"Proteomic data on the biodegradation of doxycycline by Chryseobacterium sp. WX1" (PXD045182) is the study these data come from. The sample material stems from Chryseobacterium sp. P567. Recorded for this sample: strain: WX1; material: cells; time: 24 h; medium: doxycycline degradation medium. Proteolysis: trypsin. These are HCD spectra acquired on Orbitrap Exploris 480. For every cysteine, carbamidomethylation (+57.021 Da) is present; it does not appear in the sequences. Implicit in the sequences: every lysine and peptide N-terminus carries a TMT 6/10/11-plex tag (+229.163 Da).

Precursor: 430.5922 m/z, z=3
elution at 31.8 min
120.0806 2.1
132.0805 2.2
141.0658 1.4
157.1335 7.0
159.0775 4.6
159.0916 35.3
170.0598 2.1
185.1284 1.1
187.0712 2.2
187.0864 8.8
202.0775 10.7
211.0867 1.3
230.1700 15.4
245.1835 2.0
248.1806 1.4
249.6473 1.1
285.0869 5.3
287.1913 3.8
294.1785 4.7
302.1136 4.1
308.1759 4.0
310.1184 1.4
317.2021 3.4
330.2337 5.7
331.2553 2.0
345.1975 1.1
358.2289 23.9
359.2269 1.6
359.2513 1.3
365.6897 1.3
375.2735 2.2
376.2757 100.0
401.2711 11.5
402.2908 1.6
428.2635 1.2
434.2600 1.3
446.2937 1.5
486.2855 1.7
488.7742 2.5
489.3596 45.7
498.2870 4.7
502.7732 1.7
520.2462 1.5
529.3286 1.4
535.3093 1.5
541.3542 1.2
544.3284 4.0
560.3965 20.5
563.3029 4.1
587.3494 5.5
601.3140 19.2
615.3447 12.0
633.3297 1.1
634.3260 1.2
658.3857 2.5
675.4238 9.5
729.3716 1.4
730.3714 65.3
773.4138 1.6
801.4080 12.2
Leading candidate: GAAWDALK, probability 99%
PTMs: only the fixed ones
Chemical formula: C54[13C]8H98N12[15N]2O15
Theoretical neutral mass: 1288.7545 Da
Precursor mass error: +0.2 ppm
Intensity explained: 78%
Backbone bonds with an ion: 6 of 7
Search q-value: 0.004
Peptide ends: one end was not made by the enzyme
Order not fixed by the main ion series: A3-W4
Ions assigned: {"y1": 376.2757, "y2": 489.3596, "y2++": 245.1835, "y3": 560.3965, "y4": 675.4238, "b1": 287.1913, "b2": 358.2289, "b4": 615.3447, "b5": 730.3714, "b6": 801.4080, "y1-NH3": 359.2513, "a2": 330.2337, "a3": 401.2711, "a4": 587.3494, "a6": 773.4138, "AL-CO internal": 157.1335, "DA-CO internal": 159.0775, "AL internal": 185.1284, "DA internal": 187.0712, "WD internal": 302.1136, "immonium W": 159.0916, "cleaved tag": 230.1700}